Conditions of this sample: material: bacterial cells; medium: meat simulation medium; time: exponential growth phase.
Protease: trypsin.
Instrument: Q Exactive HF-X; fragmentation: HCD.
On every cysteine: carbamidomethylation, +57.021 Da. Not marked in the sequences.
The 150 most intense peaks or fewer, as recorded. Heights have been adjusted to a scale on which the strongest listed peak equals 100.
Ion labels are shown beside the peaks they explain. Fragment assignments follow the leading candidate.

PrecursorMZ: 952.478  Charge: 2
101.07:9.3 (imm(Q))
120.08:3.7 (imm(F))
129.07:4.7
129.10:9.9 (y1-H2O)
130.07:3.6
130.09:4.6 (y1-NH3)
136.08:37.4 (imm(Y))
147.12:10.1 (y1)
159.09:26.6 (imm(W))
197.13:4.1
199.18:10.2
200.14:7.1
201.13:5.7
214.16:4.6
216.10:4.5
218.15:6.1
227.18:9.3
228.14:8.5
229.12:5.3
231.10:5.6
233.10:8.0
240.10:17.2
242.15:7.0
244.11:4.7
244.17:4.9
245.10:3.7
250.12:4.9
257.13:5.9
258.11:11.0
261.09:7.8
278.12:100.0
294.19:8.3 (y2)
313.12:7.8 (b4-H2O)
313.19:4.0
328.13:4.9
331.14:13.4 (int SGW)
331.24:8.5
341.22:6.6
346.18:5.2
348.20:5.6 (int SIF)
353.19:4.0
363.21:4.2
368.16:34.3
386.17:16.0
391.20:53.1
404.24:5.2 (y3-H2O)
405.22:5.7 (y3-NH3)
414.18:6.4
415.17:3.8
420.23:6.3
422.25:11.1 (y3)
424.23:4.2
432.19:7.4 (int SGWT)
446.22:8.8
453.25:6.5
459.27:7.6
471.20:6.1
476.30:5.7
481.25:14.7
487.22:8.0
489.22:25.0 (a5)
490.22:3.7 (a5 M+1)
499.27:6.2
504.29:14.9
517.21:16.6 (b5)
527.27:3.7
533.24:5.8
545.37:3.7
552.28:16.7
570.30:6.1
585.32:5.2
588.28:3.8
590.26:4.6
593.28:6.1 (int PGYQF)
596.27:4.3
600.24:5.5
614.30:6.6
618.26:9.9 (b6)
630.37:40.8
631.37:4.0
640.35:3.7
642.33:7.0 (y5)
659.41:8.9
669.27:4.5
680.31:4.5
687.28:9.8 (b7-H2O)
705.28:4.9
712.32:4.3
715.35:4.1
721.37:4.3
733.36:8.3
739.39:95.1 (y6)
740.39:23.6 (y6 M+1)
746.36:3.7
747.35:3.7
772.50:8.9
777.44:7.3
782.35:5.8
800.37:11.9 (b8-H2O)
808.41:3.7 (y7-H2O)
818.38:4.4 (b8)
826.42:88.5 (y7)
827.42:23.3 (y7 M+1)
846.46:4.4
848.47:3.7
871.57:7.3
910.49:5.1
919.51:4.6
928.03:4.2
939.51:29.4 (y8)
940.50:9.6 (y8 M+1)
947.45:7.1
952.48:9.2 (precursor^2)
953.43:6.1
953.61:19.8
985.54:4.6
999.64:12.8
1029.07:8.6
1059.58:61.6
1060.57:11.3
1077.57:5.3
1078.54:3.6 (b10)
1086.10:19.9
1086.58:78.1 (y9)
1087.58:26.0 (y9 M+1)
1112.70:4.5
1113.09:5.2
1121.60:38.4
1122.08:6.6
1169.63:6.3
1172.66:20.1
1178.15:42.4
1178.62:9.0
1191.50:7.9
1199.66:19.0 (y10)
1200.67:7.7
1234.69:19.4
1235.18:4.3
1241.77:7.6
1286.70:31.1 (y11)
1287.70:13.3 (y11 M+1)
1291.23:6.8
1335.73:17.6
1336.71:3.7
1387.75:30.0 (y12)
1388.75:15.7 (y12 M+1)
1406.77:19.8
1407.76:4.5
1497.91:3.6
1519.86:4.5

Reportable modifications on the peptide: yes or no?
None to report.

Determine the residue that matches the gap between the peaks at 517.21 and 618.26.
The gap comes to 101.05. The residue that fits is threonine (T), residue mass 101.05.

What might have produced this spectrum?
* ADSGWTSIFISPGYQFK [very high, 99%]
Looks chimeric with: EQQIAYLPNAFPISWK (2+, m/z 953.01): b2 258.11, b3 386.17, b5 570.30, y5 630.37, b6 733.36, y6 777.44, y9 1059.58, y10 1172.66, y11 1335.73, y12 1406.77, y13 1519.86